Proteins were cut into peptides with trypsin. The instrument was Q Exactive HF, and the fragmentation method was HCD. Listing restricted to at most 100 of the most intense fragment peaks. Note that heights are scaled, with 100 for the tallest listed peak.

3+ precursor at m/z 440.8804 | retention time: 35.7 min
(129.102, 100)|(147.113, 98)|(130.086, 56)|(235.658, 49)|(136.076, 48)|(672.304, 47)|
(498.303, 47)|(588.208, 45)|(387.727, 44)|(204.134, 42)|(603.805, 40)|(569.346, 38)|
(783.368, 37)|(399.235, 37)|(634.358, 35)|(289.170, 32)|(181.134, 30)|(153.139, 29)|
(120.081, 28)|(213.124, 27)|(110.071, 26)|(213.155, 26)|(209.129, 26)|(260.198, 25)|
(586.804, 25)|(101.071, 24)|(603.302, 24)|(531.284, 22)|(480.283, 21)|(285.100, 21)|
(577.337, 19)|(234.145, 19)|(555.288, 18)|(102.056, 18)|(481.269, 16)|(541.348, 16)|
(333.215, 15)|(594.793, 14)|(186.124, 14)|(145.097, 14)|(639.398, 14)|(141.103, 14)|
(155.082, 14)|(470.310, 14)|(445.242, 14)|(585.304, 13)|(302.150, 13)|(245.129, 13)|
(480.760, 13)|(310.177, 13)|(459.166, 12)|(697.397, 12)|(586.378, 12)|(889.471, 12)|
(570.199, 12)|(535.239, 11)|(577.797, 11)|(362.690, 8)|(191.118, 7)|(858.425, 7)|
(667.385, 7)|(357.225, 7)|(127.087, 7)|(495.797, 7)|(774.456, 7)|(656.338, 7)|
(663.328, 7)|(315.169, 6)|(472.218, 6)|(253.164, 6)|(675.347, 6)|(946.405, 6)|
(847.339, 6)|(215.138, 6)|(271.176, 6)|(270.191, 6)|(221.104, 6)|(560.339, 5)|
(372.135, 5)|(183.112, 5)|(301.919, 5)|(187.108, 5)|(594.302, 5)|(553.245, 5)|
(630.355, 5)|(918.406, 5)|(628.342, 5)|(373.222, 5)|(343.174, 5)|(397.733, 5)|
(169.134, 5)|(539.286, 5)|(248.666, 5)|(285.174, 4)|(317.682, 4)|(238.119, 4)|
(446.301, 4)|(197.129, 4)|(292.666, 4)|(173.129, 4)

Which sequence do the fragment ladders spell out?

The neutral mass is 1319.619 Da for the 3+ precursor at m/z 440.8804.

y fragments, read from the C-terminus, starting with one water and one proton (19.018):
y1 147.113: +128.095 = K
y2 234.145: +87.032 = S
y3 333.215: +99.070 = V
y4 480.283: +147.068 = F
y5 577.337: +97.054 = P
y6 634.358: +57.021 = G
Taking the last y ion from MH+ leaves 686.27 = a gap, not read here

Take a proton (1.007) as the start and read the b series from the N-terminus:
b2 285.100: +284.093 = perhaps H + M(+15.99) (order unknown)
b3 372.135: +87.035 = S
b4 459.166: +87.031 = S
b5 588.208: +129.042 = E

Across the two ladders, b 588.208 to the complement of y 634.358: 99.07 = V

That gives [gap 284.093]SSEVGPFVSK; these steps do not settle the rest.

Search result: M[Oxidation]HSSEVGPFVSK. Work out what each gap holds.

- M[Oxidation]H: calculated 284.094, observed 284.093
Peptide mass: 1319.618 Da (calculated).

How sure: 99%
Labelled peaks: 102.056: immonium E | 110.071: immonium H | 120.081: immonium F | 129.102: y1-H2O | 130.086: y1-NH3 | 147.113: y1 | 221.104: b2-CH4SO | 234.145: y2 | 285.100: b2 | 289.170: y5++ | 302.150: int GPF | 317.682: y6++ | 333.215: y3 | 372.135: b3 | 459.166: b4 | 480.283: y4 | 535.239: b10-H2O++ | 570.199: b5-H2O | 577.337: y5 | 588.208: b5 | 634.358: y6
Probably mixed in: IREVAQTADARLTEGK, charge 4, m/z 440.24; its peaks: 204.134: y2 | 270.191: b2 | 399.235: b3 | 498.303: b4 | 697.397: b6 | 889.471: y8